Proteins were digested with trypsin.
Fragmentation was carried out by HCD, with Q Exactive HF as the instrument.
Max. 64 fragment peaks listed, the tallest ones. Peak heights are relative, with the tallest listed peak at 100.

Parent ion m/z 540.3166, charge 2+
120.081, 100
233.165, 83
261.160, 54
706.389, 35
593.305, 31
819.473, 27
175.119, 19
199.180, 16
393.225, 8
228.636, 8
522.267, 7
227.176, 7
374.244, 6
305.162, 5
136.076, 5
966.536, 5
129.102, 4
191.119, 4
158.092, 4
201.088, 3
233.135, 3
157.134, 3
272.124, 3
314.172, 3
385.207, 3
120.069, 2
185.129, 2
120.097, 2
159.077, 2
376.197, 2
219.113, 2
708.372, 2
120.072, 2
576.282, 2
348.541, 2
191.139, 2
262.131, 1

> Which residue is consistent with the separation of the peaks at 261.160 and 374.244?
The gap comes to 113.084. The residue that fits is leucine or isoleucine (L/I), residue mass 113.084.

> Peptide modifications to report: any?
No, nothing to report.

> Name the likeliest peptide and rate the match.
LFIIAEAFR, probability 99%

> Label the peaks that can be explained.
120.081 = imm. F | 157.134 = int. IA-CO | 158.092 = y1-NH3 | 175.119 = y1 | 185.129 = int. IA | 191.119 = int. AF-CO | 199.180 = int. II-CO | 201.088 = int. AE | 219.113 = int. AF | 227.176 = int. II | 233.165 = a2 | 261.160 = b2 | 272.124 = int. AEA | 305.162 = y2-NH3 | 314.172 = int. IAE | 374.244 = b3 | 376.197 = y3-NH3 | 385.207 = int. IAEA | 393.225 = y3 | 522.267 = y4 | 576.282 = y5-NH3 | 593.305 = y5 | 706.389 = y6 | 819.473 = y7 | 966.536 = y8